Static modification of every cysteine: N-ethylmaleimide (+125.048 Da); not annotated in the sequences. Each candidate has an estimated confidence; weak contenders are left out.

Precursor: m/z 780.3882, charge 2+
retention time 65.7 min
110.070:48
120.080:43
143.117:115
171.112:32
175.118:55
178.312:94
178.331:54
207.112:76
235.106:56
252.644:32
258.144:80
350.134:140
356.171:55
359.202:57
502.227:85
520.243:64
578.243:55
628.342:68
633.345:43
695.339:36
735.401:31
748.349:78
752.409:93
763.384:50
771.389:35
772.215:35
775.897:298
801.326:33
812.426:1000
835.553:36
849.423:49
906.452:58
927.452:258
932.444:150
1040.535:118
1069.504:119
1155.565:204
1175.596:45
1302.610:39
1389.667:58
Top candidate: GISFDLDPSPATSPR
Match confidence: 99%
Mods: none; Chemical formula: C68H106N18O24; Calculated monoisotopic mass: 1558.7627 Da; Precursor mass error: -0.6 ppm; Intensity explained: 70%; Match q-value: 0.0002; Measured neutral mass: 1558.762 Da
Ions assigned: imm. F at 120.080, a2 at 143.117, b2 at 171.112, y1 at 175.118, internal-SF-CO at 207.112, internal-SF at 235.106, b3 at 258.144, internal-SFD at 350.134, y3 at 359.202, b5-H2O at 502.227, b5 at 520.243, y6 at 628.342, y13++ at 695.339, b7 at 748.349, precursor-H2O++ at 771.389, y8 at 812.426, y9 at 927.452, b9 at 932.444, y10 at 1040.535, y11 at 1155.565, y12 at 1302.610, y13 at 1389.667

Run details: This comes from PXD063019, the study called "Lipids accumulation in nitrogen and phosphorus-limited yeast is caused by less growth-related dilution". The study's record names Yarrowia lipolytica and Rhodotorula toruloides. Digestion: trypsin. Ion dissociation was performed by HCD.